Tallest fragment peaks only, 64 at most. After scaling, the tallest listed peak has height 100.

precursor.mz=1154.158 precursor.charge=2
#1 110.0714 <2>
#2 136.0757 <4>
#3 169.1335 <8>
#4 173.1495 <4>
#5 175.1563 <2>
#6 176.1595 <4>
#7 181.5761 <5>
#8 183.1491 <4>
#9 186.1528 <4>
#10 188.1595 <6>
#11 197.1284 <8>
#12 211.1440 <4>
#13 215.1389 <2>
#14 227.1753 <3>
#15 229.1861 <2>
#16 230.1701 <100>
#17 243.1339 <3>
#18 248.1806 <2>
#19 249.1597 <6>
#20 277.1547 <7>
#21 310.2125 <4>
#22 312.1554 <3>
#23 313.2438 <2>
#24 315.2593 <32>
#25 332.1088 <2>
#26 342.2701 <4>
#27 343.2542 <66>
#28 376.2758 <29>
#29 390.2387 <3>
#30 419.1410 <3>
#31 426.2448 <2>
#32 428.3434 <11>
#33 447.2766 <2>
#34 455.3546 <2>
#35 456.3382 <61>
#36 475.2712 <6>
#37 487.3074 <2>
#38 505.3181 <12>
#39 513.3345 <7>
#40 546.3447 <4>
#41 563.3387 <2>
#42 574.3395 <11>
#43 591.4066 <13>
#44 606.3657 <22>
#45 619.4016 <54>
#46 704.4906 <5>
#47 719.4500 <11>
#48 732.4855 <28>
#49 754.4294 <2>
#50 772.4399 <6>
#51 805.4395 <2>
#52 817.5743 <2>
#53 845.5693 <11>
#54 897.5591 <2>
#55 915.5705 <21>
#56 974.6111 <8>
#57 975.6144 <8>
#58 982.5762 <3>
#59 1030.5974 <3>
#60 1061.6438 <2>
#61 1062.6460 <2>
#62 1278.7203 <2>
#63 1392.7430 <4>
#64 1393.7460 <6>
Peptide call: [TMT6plex]-LLYLLESTDDPVITEK[TMT6plex] (confidence 99%)
Matched intensity: 86%
Bonds covered: 13 of 15
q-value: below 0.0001
Protein's organism: Mus musculus
Order not fixed by the main ion series: T8-D9, P11-V12
Marked peaks: y1+ 376.28 | y2+ 505.32 | y3+ 606.37 | y4+ 719.45 | y6+ 915.57 | y7+ 1030.60 | b1+ 343.25 | b2+ 456.34 | b3+ 619.40 | b4+ 732.49 | b5+ 845.57 | b6+ 974.61 | b7+ 1061.64 | b10+ 1392.74 | y2-H2O+ 487.31 | y6-H2O+ 897.56 | a1+ 315.26 | a2+ 428.34 | a3+ 591.41 | a4+ 704.49 | a5+ 817.57 | int. PV-CO 169.13 | int. PV 197.13 | int. IT 215.14 | int. LL 227.18 | int. LE 243.13 | int. LY-CO 249.16 | int. LY 277.15 | int. PVI 310.21 | int. DPV 312.16 | int. TDD 332.11 | int. LYL 390.24 | int. STDD 419.14 | Y immonium 136.08 | whole tag 230.17 | b6+ isotope 975.61 | b7+ isotope 1062.65 | b10+ isotope 1393.75
Likely co-fragmented peptide: [TMT6plex]-SGTVPTPLVVGLGAAC[Carbamidomethyl]ELAQQEMEYDHK[TMT6plex] (3+), giving b3+ 475.27 | y2+ 513.33 | b4+ 574.34 | b6+ 772.44 | b8+ 982.58

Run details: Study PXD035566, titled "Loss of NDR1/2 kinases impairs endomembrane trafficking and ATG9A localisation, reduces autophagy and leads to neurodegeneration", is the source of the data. The sample under study is from Mus musculus. Recorded for this sample: strain: C57BL/6J background; material: hippocampus; time: postnatal day 20; extract: total proteome (phospho-enrichment flow-through), high-pH reversed-phase fraction; tmt mix: 5 control and 5 Ndr1/2 double knockout hippocampi; fraction: high-pH fraction 4. Protease for the digest: trypsin. Instrument used: Orbitrap Eclipse. Fragmentation used: HCD.